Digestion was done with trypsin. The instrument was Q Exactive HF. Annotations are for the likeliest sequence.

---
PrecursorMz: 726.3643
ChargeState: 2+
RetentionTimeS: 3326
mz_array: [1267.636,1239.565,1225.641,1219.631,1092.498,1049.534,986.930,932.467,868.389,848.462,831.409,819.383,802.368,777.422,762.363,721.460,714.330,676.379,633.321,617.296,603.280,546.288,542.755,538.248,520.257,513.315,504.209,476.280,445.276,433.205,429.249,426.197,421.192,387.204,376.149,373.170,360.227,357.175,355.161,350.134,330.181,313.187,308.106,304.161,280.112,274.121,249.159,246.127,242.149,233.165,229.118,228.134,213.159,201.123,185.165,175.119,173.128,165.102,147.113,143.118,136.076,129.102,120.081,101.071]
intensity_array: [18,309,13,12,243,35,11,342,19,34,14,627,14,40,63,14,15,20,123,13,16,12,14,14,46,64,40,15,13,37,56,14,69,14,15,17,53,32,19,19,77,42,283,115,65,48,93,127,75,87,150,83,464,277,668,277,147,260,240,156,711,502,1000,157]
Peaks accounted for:
y1	175.119
y2	304.161
y3	433.205
y4	546.288
y5	633.321
y6	762.363
y7	819.383
y8	932.467
y9	1092.498
y10	1239.565
b2	213.159
b3	360.227
b4	520.257
y6-NH3++	373.170
a2	185.165
int(SL-CO)	173.128
int(SL)	201.123
int(C[Carbamidomethyl]I-CO)	246.127
int(C[Carbamidomethyl]I)	274.121
int(FC[Carbamidomethyl]-CO)	280.112
int(FC[Carbamidomethyl])	308.106
int(IFC[Carbamidomethyl])	421.192
immonium F	120.081
Match: VIFC[Carbamidomethyl]IGESLEER
Confidence: near certain, 99%
Theoretical neutral mass: 1450.7126 Da
Precursor error: +1.0 ppm
Bonds covered: 10 of 11